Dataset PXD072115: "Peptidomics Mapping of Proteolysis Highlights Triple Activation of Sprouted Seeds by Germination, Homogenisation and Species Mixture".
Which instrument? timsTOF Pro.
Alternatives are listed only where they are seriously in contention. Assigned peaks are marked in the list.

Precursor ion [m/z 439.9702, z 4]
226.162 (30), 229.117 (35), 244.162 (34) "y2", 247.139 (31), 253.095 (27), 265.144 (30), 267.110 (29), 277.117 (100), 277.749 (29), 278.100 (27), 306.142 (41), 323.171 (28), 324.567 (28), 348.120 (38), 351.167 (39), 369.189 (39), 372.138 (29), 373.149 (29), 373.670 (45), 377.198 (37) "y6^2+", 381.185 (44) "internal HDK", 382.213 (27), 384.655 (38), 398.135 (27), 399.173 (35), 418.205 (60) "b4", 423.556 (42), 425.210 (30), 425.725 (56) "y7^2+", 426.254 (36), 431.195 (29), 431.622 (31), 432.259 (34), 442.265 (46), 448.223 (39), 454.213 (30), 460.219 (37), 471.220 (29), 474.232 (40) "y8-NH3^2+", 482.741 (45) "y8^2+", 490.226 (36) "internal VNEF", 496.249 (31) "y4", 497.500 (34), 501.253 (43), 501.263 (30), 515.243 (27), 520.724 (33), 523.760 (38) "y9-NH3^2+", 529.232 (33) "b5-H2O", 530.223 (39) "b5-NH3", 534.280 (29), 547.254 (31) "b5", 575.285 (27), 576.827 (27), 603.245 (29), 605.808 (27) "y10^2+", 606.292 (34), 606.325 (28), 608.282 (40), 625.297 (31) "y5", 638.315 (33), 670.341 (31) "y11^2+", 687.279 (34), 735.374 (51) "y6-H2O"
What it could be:
1) FGVNEFVNPKEHDKP | 0.99
Error: -3.6 ppm
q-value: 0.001
Precursor neutral mass: 1755.852 Da
Order not fixed by the main ion series: F1-N4, F6-V7, H12-D13, K14-P15